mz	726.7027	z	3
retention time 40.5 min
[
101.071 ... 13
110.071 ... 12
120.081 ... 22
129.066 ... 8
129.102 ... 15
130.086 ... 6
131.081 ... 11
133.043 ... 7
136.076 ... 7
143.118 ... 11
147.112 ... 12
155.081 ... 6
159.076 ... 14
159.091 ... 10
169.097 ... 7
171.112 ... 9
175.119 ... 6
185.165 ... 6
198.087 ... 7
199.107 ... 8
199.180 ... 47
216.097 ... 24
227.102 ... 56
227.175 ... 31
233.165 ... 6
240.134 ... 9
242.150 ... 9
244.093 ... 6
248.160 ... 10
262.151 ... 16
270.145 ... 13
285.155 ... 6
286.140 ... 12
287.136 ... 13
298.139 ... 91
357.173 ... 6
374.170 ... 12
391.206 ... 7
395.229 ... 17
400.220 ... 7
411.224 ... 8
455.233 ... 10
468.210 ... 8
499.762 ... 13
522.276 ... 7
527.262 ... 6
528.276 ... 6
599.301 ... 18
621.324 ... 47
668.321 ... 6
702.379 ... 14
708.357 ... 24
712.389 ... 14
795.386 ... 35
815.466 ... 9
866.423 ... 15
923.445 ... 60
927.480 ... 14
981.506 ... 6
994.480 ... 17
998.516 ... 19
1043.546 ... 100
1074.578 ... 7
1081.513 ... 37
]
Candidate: LLEDGALSQAVSAGASSPEFTK
Assignment confidence: 99%
Elemental formula: C94H152N24O35
Mass error: +0.5 ppm
Bonds covered: 15 of 21
Taxon: Homo sapiens
Order taken from the database: E3-A6, S8-Q9, P18-E19
Peak annotations:
[
101.071 ... 13 "immonium Q"
110.071 ... 12 "unassigned"
120.081 ... 22 "immonium F"
129.066 ... 8 "int. GA"
129.102 ... 15 "y1-H2O"
130.086 ... 6 "y1-NH3"
131.081 ... 11 "int. SA-CO"
133.043 ... 7 "unassigned"
136.076 ... 7 "unassigned"
143.118 ... 11 "int. AV-CO"
147.112 ... 12 "y1"
155.081 ... 6 "unassigned"
159.076 ... 14 "int. SA"
159.091 ... 10 "unassigned"
169.097 ... 7 "unassigned"
171.112 ... 9 "int. AV"
175.119 ... 6 "unassigned"
185.165 ... 6 "unassigned"
198.087 ... 7 "int. SQ-H2O"
199.107 ... 8 "int. PE-CO"
199.180 ... 47 "a2"
216.097 ... 24 "int. SQ"
227.102 ... 56 "int. PE"
227.175 ... 31 "b2"
233.165 ... 6 "unassigned"
240.134 ... 9 "unassigned"
242.150 ... 9 "int. GAL"
244.093 ... 6 "int. DGA"
248.160 ... 10 "y2"
262.151 ... 16 "unassigned"
270.145 ... 13 "unassigned"
285.155 ... 6 "unassigned"
286.140 ... 12 "unassigned"
287.136 ... 13 "int. SQA"
298.139 ... 91 "unassigned"
357.173 ... 6 "unassigned"
374.170 ... 12 "int. PEF"
391.206 ... 7 "unassigned"
395.229 ... 17 "y3"
400.220 ... 7 "int. ALSQ"
411.224 ... 8 "unassigned"
455.233 ... 10 "unassigned"
468.210 ... 8 "unassigned"
499.762 ... 13 "unassigned"
522.276 ... 7 "unassigned"
527.262 ... 6 "unassigned"
528.276 ... 6 "unassigned"
599.301 ... 18 "b6"
621.324 ... 47 "y5"
668.321 ... 6 "unassigned"
702.379 ... 14 "unassigned"
708.357 ... 24 "y6"
712.389 ... 14 "b7"
795.386 ... 35 "y7"
815.466 ... 9 "unassigned"
866.423 ... 15 "y8"
923.445 ... 60 "y9"
927.480 ... 14 "b9"
981.506 ... 6 "unassigned"
994.480 ... 17 "y10"
998.516 ... 19 "b10"
1043.546 ... 100 "unassigned"
1074.578 ... 7 "unassigned"
1081.513 ... 37 "y11"
]

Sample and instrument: Sample species: Homo sapiens. Experimental condition: run type: fraction series; strain: HCCLM3; material: cells; health: hepatocellular carcinoma; method: Q Exactive, data-dependent LC-MS/MS. Peptide fragmentation: HCD.